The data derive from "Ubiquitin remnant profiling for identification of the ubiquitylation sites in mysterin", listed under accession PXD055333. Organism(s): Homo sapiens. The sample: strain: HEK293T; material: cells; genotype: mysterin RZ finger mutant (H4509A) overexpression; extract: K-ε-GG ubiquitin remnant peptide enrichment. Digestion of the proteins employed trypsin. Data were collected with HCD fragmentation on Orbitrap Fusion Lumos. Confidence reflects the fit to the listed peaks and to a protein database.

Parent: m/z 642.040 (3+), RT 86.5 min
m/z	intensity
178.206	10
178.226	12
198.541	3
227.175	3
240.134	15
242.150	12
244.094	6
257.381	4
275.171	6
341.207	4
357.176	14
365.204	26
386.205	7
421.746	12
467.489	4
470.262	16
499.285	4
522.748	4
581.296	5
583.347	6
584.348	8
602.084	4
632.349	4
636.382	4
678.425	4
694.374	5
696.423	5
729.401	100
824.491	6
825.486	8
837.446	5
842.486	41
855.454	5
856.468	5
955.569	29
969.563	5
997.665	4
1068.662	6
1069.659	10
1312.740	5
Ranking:
  MQEVKIILTHLLSDKR [60%]
Observed mass: 1923.098 Da
What each peak is: 227.18 = II internal, 357.18 = QEV internal, 365.20 = b6++, 421.75 = b7++, 729.40 = b6, 824.49 = y14-NH3++, 842.49 = b7, 955.57 = b8